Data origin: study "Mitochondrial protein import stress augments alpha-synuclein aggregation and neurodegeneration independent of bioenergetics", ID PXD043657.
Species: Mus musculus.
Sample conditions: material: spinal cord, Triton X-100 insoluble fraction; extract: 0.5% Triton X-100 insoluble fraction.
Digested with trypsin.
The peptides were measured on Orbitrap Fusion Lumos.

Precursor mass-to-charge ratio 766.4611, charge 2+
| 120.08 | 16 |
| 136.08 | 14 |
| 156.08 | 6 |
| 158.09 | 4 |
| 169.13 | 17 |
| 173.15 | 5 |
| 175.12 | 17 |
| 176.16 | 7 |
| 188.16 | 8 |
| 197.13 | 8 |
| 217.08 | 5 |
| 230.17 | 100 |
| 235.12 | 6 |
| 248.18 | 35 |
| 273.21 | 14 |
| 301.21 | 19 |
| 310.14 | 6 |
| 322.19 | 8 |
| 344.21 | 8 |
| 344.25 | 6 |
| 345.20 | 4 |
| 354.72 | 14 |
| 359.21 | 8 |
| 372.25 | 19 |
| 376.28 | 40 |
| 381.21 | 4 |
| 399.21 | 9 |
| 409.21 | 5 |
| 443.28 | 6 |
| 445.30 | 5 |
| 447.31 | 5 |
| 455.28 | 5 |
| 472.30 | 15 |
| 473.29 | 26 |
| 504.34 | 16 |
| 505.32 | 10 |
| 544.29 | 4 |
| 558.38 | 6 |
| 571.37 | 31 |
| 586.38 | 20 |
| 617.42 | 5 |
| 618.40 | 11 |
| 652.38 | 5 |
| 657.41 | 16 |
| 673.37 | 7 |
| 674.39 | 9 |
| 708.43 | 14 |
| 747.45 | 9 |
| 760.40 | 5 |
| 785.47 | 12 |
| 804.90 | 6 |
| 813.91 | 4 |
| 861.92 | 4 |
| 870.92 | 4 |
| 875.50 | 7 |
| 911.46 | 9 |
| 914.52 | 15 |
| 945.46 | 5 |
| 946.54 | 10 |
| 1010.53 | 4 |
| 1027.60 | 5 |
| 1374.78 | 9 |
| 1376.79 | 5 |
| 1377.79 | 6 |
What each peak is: 230.17 = cleaved tag | 273.21 = a1 | 301.21 = b1 | 344.25 = a2 | 372.25 = b2 | 376.28 = y1 | 445.30 = a3 | 455.28 = b3-H2O | 473.29 = b3 | 505.32 = y2 | 558.38 = a4 | 586.38 = b4 | 618.40 = y3 | 657.41 = b5 | 747.45 = y4 | 785.47 = b6 | 875.50 = y5 | 914.52 = b7 | 946.54 = y6 | 1027.60 = b8
Plausible peptides:
1. [TMT6plex]-AATLAQELEK[TMT6plex]	0.99
Mods: a TMT 6/10/11-plex tag on the N-terminus and a TMT 6/10/11-plex tag on K10; Formula: C62[13C]8H120N14[15N]2O21; Bond coverage: 9 of 9; Protein: Structural maintenance of chromosomes protein 1A (Smc1a, Q9CU62); Species: Mus musculus; Observed mass: 1530.908 Da